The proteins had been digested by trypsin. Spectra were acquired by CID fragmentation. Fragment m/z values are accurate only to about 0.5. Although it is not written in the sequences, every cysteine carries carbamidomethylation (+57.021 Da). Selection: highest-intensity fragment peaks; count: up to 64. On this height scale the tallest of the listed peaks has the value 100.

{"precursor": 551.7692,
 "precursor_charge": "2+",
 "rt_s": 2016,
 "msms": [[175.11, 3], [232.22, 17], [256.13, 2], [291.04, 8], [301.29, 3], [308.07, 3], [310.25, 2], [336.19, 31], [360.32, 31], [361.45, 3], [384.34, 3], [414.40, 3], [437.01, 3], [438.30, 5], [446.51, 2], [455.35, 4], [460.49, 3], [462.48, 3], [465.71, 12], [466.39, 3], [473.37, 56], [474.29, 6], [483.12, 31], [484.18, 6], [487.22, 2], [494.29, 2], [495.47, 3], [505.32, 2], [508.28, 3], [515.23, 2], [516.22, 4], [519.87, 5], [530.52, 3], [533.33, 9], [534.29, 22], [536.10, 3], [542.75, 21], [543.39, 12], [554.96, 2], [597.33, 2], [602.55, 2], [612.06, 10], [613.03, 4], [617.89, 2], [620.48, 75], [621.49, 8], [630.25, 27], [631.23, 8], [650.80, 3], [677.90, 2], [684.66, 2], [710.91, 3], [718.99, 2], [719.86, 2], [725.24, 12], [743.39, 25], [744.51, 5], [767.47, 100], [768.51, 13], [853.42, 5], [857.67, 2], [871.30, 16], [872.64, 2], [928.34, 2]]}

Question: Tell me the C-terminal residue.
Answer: Arginine, i.e. R.

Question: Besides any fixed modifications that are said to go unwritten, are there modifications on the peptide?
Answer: Nope.

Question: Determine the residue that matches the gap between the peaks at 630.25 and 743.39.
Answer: The difference is 113.14, which corresponds to leucine or isoleucine (L/I), residue mass 113.08.

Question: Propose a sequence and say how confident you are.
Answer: DGYFFIQGR
Estimated probability: 99%

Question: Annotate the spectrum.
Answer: y1 at 175.11, y2 at 232.22, b3 at 336.19, y3 at 360.32, y3 isotope at 361.45, y6^2+ at 384.34, y7^2+ at 465.71, y4 at 473.37, y4 isotope at 474.29, b4 at 483.12, b4 isotope at 484.18, y8^2+ at 494.29, p-H2O^2+ at 542.75, y5 at 620.48, y5 isotope at 621.49, b5 at 630.25, b5 isotope at 631.23, b6 at 743.39, b6 isotope at 744.51, y6 at 767.47, y6 isotope at 768.51, b7-H2O at 853.42